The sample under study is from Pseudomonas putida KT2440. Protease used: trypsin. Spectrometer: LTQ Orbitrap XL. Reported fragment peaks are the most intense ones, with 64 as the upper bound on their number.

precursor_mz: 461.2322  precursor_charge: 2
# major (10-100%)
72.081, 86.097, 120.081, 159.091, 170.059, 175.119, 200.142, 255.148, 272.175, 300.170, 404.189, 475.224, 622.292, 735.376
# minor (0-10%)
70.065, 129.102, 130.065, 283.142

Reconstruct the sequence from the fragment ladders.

The precursor at m/z 461.2322 with charge 2+ has a neutral mass of 920.450 Da.

Stepping through the y ions from the C-terminus, beginning from water plus a proton (19.018):
y1 175.119: +156.101 = R
y? 404.189: +229.070 = a gap that could be D + N
y? 475.224: +71.035 = A
y? 622.292: +147.068 = F
y? 735.376: +113.084 = L/I
Subtracting the last y ion from MH+: 186.08 = W

Combined: WLFA(229.070 Da)R. These steps give only the mass of each gap. I and L are not distinguished.

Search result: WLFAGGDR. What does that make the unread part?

Gap 229.070 -> GGD (229.070)
Calculated mass 920.450 Da; observed 920.450 Da.

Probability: 0.99
Fragment assignments:
- 86.097: imm L/I
- 120.081: imm F
- 159.091: imm W
- 175.119: y1+
- 272.175: a2+
- 300.170: b2+
- 404.189: y4+
- 475.224: y5+
- 622.292: y6+
- 735.376: y7+